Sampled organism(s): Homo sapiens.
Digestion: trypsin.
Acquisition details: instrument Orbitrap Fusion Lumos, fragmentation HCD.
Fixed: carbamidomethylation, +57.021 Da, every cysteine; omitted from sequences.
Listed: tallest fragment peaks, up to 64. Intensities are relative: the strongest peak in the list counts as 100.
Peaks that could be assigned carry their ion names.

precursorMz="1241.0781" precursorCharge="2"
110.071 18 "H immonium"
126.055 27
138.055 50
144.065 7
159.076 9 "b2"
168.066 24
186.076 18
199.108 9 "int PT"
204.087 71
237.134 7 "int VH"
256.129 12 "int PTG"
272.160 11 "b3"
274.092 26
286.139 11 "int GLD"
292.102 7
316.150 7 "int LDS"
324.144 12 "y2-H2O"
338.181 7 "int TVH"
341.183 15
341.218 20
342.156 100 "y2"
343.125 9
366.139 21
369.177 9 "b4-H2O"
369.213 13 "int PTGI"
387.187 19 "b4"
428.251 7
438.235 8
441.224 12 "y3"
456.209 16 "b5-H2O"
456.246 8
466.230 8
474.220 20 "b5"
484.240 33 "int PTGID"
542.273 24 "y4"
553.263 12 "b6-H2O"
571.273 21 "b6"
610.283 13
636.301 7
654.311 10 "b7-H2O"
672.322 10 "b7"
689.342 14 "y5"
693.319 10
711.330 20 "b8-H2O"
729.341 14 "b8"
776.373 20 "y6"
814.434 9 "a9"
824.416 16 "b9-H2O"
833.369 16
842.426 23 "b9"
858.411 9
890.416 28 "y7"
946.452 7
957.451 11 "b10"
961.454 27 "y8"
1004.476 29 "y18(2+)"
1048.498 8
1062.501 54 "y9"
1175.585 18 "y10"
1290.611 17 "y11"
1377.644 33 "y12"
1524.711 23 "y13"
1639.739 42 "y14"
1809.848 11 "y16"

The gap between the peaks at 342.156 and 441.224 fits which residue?
Between the peaks lies a gap of 99.068, matching valine (V), for which the residue mass is 99.068.

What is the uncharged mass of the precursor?
The neutral mass is 2480.142 Da, from (m/z − 1.00728) × 2.

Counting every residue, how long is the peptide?
It has 23 residues.

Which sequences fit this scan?
TGLDSPTGIDFSDITANSFTVHW (very strong, 99%)